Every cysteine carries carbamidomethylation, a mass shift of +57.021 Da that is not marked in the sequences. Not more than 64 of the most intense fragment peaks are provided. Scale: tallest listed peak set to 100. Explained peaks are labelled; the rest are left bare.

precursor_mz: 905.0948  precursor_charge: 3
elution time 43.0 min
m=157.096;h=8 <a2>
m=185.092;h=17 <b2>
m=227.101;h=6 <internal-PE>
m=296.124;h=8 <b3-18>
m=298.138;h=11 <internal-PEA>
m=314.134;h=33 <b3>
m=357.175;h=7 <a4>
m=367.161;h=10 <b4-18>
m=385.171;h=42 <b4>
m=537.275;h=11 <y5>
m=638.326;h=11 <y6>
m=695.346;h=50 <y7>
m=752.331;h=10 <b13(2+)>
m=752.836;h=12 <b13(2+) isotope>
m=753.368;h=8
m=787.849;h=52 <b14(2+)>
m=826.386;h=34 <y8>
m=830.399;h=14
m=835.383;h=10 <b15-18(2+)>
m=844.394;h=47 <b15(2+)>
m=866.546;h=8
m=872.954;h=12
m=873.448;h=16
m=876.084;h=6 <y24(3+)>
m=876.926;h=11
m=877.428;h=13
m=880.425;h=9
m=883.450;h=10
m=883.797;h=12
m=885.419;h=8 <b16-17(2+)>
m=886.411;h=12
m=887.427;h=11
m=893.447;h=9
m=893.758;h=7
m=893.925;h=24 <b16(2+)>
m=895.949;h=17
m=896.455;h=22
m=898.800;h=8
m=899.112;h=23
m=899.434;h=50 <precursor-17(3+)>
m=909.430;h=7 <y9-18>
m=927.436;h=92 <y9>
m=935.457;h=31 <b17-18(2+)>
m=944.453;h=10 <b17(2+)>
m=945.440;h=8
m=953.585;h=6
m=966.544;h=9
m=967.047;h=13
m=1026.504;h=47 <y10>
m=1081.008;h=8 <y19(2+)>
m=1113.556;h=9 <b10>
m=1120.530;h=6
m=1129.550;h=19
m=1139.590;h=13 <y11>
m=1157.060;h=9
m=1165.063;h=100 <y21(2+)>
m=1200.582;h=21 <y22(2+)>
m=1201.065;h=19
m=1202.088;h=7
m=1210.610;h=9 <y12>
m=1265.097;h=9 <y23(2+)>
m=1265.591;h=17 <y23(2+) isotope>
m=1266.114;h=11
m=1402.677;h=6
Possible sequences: {"SPEAPAYRLQDCDALVTMGTGTFGR": "very high, 99%"}
PTMs: only the fixed ones
Elemental formula: C115H181N33O39S2
Theoretical neutral mass: 2712.2636 Da
Mass error: -0.4 ppm
Cleavages seen: 14 of 24
Observed mass: 2712.263 Da
Residues the ladder does not order: P5-A6, Y7-Q10, D11-D13, G21-R25

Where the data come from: Recorded for this sample: run type: standard. Peptides were fragmented with HCD. No biological sample was used; the peptides were synthesised.